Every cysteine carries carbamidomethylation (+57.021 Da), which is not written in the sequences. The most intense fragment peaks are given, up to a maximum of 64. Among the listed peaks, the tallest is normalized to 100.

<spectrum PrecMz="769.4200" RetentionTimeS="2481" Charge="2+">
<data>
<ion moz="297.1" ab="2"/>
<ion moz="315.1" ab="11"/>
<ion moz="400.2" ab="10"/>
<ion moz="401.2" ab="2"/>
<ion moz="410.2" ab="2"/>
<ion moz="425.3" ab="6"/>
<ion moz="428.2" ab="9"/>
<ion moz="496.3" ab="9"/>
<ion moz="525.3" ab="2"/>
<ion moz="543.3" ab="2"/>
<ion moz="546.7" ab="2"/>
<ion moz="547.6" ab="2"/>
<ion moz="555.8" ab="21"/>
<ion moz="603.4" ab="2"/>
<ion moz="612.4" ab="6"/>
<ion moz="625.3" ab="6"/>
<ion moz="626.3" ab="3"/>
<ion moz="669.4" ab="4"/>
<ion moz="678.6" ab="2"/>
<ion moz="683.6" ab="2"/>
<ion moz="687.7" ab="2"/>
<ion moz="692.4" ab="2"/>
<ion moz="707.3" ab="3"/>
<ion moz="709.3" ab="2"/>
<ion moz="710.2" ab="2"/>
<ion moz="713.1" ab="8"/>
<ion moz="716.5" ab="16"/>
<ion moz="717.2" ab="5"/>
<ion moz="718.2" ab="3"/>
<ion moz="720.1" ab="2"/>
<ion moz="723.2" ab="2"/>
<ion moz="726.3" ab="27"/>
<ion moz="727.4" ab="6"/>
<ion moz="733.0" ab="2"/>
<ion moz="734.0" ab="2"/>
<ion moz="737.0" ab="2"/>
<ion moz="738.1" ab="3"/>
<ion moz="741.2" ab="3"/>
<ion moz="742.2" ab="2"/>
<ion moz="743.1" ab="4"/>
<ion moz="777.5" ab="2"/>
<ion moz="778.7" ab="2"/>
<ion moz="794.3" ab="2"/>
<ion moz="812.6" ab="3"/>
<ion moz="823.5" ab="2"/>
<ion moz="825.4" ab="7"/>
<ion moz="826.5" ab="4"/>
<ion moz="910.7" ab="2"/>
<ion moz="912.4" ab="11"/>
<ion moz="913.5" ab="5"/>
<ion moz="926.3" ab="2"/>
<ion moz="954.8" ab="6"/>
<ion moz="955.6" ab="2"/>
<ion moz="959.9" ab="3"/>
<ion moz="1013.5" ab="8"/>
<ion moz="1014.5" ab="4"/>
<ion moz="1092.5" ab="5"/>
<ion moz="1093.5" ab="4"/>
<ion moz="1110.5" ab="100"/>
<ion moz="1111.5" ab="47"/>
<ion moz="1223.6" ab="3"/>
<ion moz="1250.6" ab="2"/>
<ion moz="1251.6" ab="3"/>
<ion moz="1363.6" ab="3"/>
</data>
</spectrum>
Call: LSNLPTSVTEAHIR
Match probability: 99%
Alternatives: none
Modified residues: none
Error: -0.4 ppm
Bond coverage: 12 of 13
Taxon: Trypanosoma cruzi
Ions assigned: 425.3 = y3 +HIR | 496.3 = y4 +A | 625.3 = y5 +E | 726.3 = y6 +T | 825.4 = y7 +V | 912.4 = y8 +S | 1013.5 = y9 +T | 1110.5 = y10 +P | 555.8 = y10^2 | 1223.6 = y11 +L | 612.4 = y11^2 | 669.4 = y12^2 +N | 315.1 = b3 +LSN | 428.2 = b4 +L | 913.5 = b9 | 1250.6 = b12 +EAH | 1363.6 = b13 +I | 709.3 = y6-17 | 1092.5 = y10-18 | 297.1 = b3-18 | 410.2 = b4-18 | 794.3 = b8-18 | 400.2 = a4 | 727.4 = y6 isotope | 826.5 = y7 isotope | 1111.5 = y10 isotope

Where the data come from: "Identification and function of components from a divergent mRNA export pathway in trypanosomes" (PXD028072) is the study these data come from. Sample: Trypanosoma cruzi Dm28c. The peptides come from proteins digested with trypsin. Acquired on LTQ Orbitrap XL ETD. Fragment m/z values are accurate only to about 0.5.